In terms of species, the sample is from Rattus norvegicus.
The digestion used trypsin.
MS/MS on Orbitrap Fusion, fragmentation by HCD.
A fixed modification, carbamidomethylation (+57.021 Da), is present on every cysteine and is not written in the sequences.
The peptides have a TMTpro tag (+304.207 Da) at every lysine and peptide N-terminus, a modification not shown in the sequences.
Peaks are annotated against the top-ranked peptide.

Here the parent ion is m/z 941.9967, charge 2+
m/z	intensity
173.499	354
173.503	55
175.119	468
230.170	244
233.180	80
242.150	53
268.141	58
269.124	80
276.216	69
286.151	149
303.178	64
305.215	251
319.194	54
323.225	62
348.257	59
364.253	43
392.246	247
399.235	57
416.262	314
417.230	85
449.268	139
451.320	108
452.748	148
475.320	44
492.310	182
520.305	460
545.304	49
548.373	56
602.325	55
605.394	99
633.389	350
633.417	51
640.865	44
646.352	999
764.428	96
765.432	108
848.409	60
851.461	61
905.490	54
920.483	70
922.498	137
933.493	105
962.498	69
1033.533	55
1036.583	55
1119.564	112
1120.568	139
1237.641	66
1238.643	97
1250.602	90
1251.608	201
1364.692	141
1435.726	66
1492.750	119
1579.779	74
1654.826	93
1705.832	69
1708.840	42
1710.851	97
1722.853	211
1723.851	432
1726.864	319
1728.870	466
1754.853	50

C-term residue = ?
That is arginine (R).

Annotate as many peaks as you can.
y1: 175.119
y2: 303.178
y3: 416.262
y4: 545.304
y5: 646.352
y7: 848.409
y10: 1119.564
y11: 1250.602
b1: 392.246
b2: 449.268
b3: 520.305
b4: 633.389
b5: 764.428
b6: 851.461
b7: 922.498
b10: 1237.641
y2-NH3: 286.151
y3-NH3: 399.235
a1: 364.253
a3: 492.310
a4: 605.394
internal IQ: 242.150
cleaved tag: 305.215
y10 isotope: 1120.568
b10 isotope: 1238.643

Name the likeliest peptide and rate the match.
SGAIMSALSDTEIQR (confident, 99%)